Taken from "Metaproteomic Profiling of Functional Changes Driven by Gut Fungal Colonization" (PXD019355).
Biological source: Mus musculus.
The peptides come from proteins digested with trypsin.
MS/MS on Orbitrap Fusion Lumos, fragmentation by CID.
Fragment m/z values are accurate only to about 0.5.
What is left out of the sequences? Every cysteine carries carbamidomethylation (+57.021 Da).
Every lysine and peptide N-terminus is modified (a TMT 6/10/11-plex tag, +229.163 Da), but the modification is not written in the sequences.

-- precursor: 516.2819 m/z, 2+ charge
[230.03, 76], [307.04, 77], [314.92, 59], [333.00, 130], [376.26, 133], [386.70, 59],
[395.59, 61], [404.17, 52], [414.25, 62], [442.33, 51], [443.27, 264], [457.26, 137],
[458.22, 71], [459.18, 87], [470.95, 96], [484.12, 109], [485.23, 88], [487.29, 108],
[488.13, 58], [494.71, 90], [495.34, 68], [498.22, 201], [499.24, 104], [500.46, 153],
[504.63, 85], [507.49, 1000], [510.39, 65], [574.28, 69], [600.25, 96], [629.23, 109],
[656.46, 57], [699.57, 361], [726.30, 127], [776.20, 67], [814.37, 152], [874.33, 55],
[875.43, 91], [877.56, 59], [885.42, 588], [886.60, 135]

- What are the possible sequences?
  IQEVDAQ
Chance of being right: 90%
Alternatives: none in contention

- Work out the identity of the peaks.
  - 333.00: y3+
- 600.25: b3+
- 814.37: b5+
- 885.42: b6+
- 414.25: y4-H2O+
- 443.27: a2+
- 507.49: p-H2O++
- 886.60: b6+ isotope

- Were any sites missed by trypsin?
  None present.